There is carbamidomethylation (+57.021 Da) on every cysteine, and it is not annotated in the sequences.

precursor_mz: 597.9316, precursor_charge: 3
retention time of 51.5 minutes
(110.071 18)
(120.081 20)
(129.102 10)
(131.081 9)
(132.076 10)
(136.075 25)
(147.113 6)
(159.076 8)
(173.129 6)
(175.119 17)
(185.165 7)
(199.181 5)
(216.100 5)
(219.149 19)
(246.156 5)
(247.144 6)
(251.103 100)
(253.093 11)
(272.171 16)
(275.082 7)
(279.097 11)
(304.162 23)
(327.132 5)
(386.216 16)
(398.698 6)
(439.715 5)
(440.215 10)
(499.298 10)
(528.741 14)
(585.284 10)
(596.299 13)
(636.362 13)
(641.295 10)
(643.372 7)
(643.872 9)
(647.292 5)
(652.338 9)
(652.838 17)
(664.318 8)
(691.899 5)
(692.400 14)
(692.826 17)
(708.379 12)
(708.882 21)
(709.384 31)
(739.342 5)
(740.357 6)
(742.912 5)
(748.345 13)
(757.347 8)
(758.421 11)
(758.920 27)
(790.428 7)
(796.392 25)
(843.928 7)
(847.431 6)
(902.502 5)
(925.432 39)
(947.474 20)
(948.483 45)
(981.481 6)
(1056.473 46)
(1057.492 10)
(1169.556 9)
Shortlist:
#1 DYEGGTLMECHINPR (99%)
Precursor error: +0.8 ppm
Explained intensity: 49%
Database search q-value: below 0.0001
Species: Toxoplasma gondii
Measured neutral mass: 1790.773 Da
Residues the ladder does not order: D1-Y2, G5-T6
Fragment matches: y1 +R (175.119), y2 +P (272.171), y3 +N (386.216), y4 +I (499.298), y5 +H (636.362), y6 +C (796.392), y6²⁺ (398.698), y7 +E (925.432), y8 +M (1056.473), y8²⁺ (528.741), y9 +L (1169.556), y9²⁺ (585.284), y11²⁺ +GT (664.318), y12²⁺ +G (692.826), y13²⁺ +E (757.347), b2 +DY (279.097), y13-H2O²⁺ (748.345), a2 (251.103), int(GT-CO) (131.081), int(GT) (159.076), int(GGT) (216.100), imm(H) (110.071), imm(Y) (136.075)

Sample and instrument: The sample derives from Toxoplasma gondii ME49. Bead-bound proteins boiled in reducing buffer, partly separated on 12% Bis-Tris gel, Coomassie-stained, excised, reduced, alkylated, trypsin-digested in gel; 2 h C18 nanoLC on Orbitrap Eclipse, data-dependent HCD MS2. Sample conditions: strain: ME49; extract: in-gel tryptic digest. Protease for the digest: trypsin. Measured on Orbitrap Eclipse.